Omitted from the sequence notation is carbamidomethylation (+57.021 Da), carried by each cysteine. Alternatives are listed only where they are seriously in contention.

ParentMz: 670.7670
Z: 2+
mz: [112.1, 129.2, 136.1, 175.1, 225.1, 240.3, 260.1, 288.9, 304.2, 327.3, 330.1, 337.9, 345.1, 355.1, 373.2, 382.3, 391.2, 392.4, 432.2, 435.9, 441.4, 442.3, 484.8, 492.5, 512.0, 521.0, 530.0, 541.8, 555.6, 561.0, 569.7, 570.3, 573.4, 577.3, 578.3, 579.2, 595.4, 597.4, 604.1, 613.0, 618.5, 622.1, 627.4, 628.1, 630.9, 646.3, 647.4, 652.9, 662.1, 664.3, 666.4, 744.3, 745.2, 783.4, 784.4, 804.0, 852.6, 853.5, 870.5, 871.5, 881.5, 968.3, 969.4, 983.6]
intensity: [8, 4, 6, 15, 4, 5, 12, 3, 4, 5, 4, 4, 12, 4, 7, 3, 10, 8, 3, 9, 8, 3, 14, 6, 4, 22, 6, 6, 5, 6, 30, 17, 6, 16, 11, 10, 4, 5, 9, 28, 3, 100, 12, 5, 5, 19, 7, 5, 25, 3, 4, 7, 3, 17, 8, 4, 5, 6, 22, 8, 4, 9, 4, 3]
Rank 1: QM[Oxidation]PM[Oxidation]GS[Phospho]HRER
Match confidence: 90%
Next best: n/a
Error: +2.4 ppm
Share of listed intensity explained: 49%
Bonds covered: 6 of 9
Precursor neutral mass: 1339.519 Da
Residues the ladder does not order: Q1-P3, M4-G5
Marked peaks: y1 = 175.1, y2 = 304.2, y4 = 597.4, y7 = 968.3, b3 = 373.2, b5 = 577.3, b6 = 744.3, b7^2 = 441.4, y5-H3PO4 = 666.4, y7-H3PO4 = 870.5, y7-H3PO4^2 = 435.9, b3-H2O = 355.1, b6-H3PO4 = 646.3, b7-H3PO4 = 783.4, a3 = 345.1, parent-H3PO4^2 = 622.1, parent-H2O^2 = 662.1, b6-H3PO4+i = 647.4, b6+i = 745.2, b7-H3PO4+i = 784.4, y7-H3PO4+i = 871.5, y7+i = 969.4

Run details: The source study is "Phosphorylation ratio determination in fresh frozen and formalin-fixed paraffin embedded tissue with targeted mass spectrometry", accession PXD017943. The sample was prepared from Homo sapiens. Conditions of this sample: material: fresh frozen brain tissue; clinical group: normal brain. MS instrument: Orbitrap Fusion Lumos. MS2 resolution: low (0.5 m/z tolerance).